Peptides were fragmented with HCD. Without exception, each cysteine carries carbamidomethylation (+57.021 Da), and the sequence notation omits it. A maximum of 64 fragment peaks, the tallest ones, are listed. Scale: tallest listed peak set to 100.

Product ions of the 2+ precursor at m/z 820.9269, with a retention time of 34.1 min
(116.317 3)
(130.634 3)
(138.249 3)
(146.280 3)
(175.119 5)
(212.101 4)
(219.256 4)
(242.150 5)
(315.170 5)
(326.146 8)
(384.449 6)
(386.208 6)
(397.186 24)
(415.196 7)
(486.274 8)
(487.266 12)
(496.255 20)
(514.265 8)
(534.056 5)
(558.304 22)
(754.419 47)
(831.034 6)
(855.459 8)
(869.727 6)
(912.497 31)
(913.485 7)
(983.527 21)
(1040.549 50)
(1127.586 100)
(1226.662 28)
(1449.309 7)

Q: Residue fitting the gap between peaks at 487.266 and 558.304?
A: Observed 71.038, residue mass 71.037, matched to alanine (A).

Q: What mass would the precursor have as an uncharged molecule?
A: It is 1639.839 Da, since (m/z − 1.00728) × 2 gives that value.

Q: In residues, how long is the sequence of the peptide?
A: It has 20 residues.

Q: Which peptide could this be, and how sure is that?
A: GAGSAAVSGAGTPVAGPTGR
Assignment confidence: 0.99

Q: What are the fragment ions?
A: y1 (175.12), internal AAV (242.15), internal AVSG (315.17), b5-H2O (326.15), b6-H2O (397.19), b6 (415.20), y5 (487.27), b7-H2O (496.26), b7 (514.27), y6 (558.30), y8 (754.42), y9 (855.46), y10 (912.50), y11 (983.53), y12 (1040.55), y13 (1127.59), y14 (1226.66)

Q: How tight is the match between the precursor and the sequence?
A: Calc. m/z 820.9212, error +7.0 ppm.

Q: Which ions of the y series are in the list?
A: y1, y5, y6, y8, y9, y10, y11, y12, y13 and y14.

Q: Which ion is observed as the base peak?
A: m/z 1127.586 is assigned as y13, that is, the last 13 residues (SGAGTPVAGPTGR), charge 1+.

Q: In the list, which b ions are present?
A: b6 and b7.